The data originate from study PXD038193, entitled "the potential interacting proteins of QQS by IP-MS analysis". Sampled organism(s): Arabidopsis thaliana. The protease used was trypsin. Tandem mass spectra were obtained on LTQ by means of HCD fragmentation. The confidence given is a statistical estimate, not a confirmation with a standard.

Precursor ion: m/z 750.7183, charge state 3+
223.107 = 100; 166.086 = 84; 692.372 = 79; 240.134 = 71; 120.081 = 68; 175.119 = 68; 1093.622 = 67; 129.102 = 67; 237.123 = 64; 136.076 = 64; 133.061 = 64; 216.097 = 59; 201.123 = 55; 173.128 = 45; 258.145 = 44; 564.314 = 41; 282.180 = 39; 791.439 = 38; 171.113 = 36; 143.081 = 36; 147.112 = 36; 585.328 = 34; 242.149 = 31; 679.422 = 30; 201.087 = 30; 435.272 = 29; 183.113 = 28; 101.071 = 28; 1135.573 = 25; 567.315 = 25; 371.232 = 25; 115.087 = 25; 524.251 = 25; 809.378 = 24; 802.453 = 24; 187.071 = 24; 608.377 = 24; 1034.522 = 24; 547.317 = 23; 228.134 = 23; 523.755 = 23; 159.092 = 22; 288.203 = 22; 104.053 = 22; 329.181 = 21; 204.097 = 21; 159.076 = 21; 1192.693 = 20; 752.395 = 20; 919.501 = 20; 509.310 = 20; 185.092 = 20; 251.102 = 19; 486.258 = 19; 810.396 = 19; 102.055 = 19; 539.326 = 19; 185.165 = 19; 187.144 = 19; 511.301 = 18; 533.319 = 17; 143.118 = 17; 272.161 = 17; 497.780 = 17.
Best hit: VTVAEASGLTGETDQVQEFIR
Match confidence: high, 90%
PTMs: none
Formula: C96H156N26O36
Calculated mass: 2249.1176 Da
Precursor mass error: +6.9 ppm
Bond coverage: 11 of 20
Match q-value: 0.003
Residues the ladder does not order: V1-T2, V3-A4, E5-E12
Peak annotations: y5 at 692.372, internal SGL-H2O at 240.134, imm(F) at 120.081, y1 at 175.119, internal ASG at 216.097, b2 at 201.123, a2 at 173.128, internal SGL at 258.145, y4 at 564.314, b3-H2O at 282.180, y6 at 791.439, y3 at 435.272, b2-H2O at 183.113, imm(Q) at 101.071, y9 at 1135.573, b4 at 371.232, y8 at 1034.522, y2 at 288.203, internal ASGL at 329.181, y7 at 919.501, imm(E) at 102.055, internal TVA at 272.161